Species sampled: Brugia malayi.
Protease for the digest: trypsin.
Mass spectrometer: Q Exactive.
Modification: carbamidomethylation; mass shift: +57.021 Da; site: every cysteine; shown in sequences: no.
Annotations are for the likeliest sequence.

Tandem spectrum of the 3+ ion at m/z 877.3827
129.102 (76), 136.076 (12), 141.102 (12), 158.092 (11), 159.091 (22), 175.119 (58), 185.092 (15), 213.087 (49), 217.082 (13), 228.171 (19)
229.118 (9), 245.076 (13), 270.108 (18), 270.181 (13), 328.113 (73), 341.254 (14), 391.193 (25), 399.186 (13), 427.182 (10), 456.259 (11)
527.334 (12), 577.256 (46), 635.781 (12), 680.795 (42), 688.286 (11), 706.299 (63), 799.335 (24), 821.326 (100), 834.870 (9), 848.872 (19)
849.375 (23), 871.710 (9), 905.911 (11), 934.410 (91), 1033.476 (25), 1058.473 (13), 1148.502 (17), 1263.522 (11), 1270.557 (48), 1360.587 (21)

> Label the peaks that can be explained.
y1-NH3 at 158.092, imm(W) at 159.091, y1 at 175.119, int(PD-CO) at 185.092, int(PD) at 213.087, int(TD) at 217.082, b2 at 228.171, int(LD) at 229.118, int(DE) at 245.076, int(DGP) at 270.108, int(DPD) at 328.113, b3 at 341.254, y3 at 391.193, int(PDDV) at 427.182, b4 at 527.334, y5 at 577.256, b11²⁺ at 635.781, y12²⁺ at 680.795, y6-H2O at 688.286, y6 at 706.299, b14²⁺ at 799.335, y7 at 821.326, b15²⁺ at 848.872, b15²⁺ isotope at 849.375, p-NH3³⁺ at 871.710, y8 at 934.410, y9 at 1033.476, b9 at 1058.473, y10 at 1148.502, y11 at 1263.522, b11 at 1270.557, y12 at 1360.587

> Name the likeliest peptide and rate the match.
  VKLWDEDDGPDPDDVLDEGETDR, probability 99%

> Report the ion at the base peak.
The peak at m/z 821.326 is assigned to y7, which represents the last 7 residues (DEGETDR), charge 1+.

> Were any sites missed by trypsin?
Missed sites: 1, after K2.